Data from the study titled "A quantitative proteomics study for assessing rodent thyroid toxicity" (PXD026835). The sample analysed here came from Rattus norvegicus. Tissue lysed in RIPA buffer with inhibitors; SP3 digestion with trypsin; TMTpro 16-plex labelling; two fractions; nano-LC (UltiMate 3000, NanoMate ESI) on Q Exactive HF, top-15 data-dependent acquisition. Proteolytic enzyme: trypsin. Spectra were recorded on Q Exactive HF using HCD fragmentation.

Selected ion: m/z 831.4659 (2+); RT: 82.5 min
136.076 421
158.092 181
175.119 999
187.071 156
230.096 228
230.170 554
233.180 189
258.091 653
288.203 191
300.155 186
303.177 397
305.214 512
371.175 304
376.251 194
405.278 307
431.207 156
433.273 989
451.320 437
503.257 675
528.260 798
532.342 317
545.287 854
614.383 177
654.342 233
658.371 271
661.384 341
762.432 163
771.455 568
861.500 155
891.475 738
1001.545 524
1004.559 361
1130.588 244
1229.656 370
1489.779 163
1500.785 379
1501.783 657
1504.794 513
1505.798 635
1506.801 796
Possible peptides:
1) (tmtpro)-QVETELLPC(cam)LR [99%]
Modified residues: a TMTpro tag on the N-terminus and carbamidomethylation on C9
Error: +1.8 ppm
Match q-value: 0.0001
Protein: Aflatoxin B1 aldehyde reductase member 2 (Akr7a2, Q8CG45)
Position in protein: 214-224
Organism: Rattus norvegicus
Precursor neutral mass: 1660.917 Da
Order not shown by the fragments: P8-C9
Assigned peaks:
m/z 158.092: y1-NH3
m/z 175.119: y1
m/z 230.096: PC(cam)-CO internal
m/z 258.091: PC(cam) internal
m/z 288.203: y2
m/z 305.214: intact tag
m/z 371.175: LPC(cam) internal
m/z 405.278: a1
m/z 431.207: y3-NH3
m/z 433.273: b1
m/z 528.260: y4-NH3
m/z 532.342: b2
m/z 545.287: y4
m/z 658.371: y5
m/z 661.384: b3
m/z 762.432: b4
m/z 771.455: y6
m/z 891.475: b5
m/z 1001.545: y8
m/z 1004.559: b6
m/z 1130.588: y9
m/z 1229.656: y10